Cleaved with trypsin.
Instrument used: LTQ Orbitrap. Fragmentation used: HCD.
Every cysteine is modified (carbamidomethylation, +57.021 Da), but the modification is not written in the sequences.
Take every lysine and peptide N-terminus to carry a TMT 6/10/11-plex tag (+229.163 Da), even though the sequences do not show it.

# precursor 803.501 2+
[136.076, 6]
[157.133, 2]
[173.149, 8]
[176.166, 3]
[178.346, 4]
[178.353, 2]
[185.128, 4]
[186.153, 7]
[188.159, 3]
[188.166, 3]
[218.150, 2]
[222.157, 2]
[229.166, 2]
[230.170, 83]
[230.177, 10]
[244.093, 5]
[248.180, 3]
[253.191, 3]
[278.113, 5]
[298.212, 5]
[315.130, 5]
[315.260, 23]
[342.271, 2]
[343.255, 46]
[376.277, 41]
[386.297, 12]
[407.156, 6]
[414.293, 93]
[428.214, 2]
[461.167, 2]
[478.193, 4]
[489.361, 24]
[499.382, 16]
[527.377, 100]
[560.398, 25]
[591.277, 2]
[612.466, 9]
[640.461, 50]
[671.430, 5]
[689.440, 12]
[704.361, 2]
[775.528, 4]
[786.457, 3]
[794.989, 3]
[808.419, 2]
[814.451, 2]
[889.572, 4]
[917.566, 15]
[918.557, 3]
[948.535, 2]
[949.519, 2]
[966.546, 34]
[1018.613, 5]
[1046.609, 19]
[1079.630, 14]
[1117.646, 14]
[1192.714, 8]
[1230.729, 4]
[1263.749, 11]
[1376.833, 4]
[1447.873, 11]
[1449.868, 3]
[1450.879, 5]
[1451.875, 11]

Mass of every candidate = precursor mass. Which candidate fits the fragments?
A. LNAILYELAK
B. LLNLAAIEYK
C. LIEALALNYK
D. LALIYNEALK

Option D. Compare the matched b and y ions: 8 for A, 4 for B, 4 for C and 16 for D.

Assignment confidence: 99%
What each peak is: 376.277 [y1], 489.361 [y2], 560.398 [y3], 689.440 [y4], 966.546 [y6], 1079.630 [y7], 1192.714 [y8], 1263.749 [y9], 343.255 [b1], 414.293 [b2], 527.377 [b3], 640.461 [b4], 917.566 [b6], 1046.609 [b7], 1117.646 [b8], 1230.729 [b9], 671.430 [y4-18], 786.457 [y5-17], 948.535 [y6-18], 949.519 [y6-17], 315.260 [a1], 386.297 [a2], 499.382 [a3], 612.466 [a4], 889.572 [a6], 1018.613 [a7], 794.989 [p-17^2+], 157.133 [int AL-28], 185.128 [int AL], 244.093 [int NE], 278.113 [int YN], 298.212 [int ALI], 315.130 [int NEA], 407.156 [int YNE], 428.214 [int NEAL], 478.193 [int YNEA], 136.076 [Y immonium], 230.170 [cleaved tag]